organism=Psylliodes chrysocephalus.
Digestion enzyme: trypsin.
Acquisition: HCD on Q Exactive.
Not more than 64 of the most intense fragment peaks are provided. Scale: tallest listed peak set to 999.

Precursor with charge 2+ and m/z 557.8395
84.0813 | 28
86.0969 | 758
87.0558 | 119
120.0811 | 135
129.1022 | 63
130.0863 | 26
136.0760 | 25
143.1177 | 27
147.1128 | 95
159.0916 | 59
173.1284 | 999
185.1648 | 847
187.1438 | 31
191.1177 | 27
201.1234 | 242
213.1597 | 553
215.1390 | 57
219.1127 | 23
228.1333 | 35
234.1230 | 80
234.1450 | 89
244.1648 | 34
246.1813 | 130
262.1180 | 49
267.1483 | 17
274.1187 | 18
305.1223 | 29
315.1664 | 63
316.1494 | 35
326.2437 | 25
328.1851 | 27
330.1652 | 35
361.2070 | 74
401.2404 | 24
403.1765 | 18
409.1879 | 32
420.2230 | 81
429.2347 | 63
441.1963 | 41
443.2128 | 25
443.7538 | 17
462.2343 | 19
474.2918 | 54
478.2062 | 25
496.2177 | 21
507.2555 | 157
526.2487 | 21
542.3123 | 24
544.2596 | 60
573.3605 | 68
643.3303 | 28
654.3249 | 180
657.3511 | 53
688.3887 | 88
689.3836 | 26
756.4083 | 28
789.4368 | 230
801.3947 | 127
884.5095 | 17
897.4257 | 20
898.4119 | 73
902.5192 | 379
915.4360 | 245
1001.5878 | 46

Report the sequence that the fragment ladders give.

With a charge of 2+, the precursor at m/z 557.8395 amounts to 1113.664 Da as a neutral molecule.

The y series is read from the C-terminus and starts from water plus a proton (19.018):
y1 147.1128: +128.0950 = K
y2 246.1813: +99.0685 = V
y3 361.2070: +115.0257 = D
y4 474.2918: +113.0848 = L/I
y5 573.3605: +99.0687 = V
y6 688.3887: +115.0282 = D
y7 789.4368: +101.0481 = T
y8 902.5192: +113.0824 = L/I
y9 1001.5878: +99.0686 = V
MH+ - last y ion: 113.08 = L/I

b series, N-terminal residue first, counted from a proton (1.007):
b2 213.1597: +212.1524 = a gap that fits L/I + V (order open)
b3 326.2437: +113.0840 = L/I

For the matched peptide, IVITDVLDVK, the calculated mass is 1113.665 Da. Note that the steps do not separate L from I.

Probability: 0.99
Ions assigned: 185.1648 a_2, 86.0969 imm(L/I), 213.1597 b_2, 902.5192 y_8, 789.4368 y_7, 246.1813 y_2, 147.1128 y_1, 688.3887 y_6, 361.2070 y_3, 573.3605 y_5, 129.1022 y_1-18, 429.2347 internal-VITD, 215.1390 internal-IT, 474.2918 y_4, 1001.5878 y_9, 316.1494 internal-TDV, 330.1652 internal-ITD, 187.1438 internal-IT-28, 84.0813 imm(K-17), 328.1851 internal-DVL, 130.0863 y_1-17, 326.2437 b_3, 443.2128 internal-DVLD, 884.5095 y_8-18
Likely co-fragmented peptide: SLNFFSWSK (2+, m/z 558.28): 201.1234 b_2, 234.1450 y_2, 315.1664 b_3, 420.2230 y_3, 462.2343 b_4, 507.2555 y_4, 654.3249 y_5, 801.3947 y_6, 915.4360 y_7